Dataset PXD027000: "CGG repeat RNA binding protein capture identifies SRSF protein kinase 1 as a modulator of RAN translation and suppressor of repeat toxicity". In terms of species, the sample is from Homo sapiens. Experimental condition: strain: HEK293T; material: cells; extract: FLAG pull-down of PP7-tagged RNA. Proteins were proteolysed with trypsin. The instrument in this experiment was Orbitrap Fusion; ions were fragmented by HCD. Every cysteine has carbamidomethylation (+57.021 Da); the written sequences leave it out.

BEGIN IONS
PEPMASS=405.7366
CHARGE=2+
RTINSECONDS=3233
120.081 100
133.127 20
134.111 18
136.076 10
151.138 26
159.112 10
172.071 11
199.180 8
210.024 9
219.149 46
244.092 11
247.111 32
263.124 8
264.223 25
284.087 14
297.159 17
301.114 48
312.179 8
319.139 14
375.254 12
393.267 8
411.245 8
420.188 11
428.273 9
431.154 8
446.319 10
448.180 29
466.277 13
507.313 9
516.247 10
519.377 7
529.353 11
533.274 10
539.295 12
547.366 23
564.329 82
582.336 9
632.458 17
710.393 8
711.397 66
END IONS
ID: VFGNEIK(+4) (confident)
Modified residues: a SILAC label on K7; Theoretical neutral mass: 809.4585 Da; Error: +0.2 ppm; Share of listed intensity explained: 65%; Cleavages seen: 6 of 6; Taxon: Homo sapiens; Observed mass: 809.459 Da; Residues whose order the peaks leave open: none
Annotated peaks:
120.08	imm. F
133.13	y1-H2O+
134.11	y1-NH3+
151.14	y1+
172.07	int GN
219.15	a2+
244.09	int NE
264.22	y2+
301.11	int GNE
319.14	int FGN
375.25	y3-H2O+
393.27	y3+
448.18	int FGNE
507.31	y4+
564.33	y5+
711.40	y6+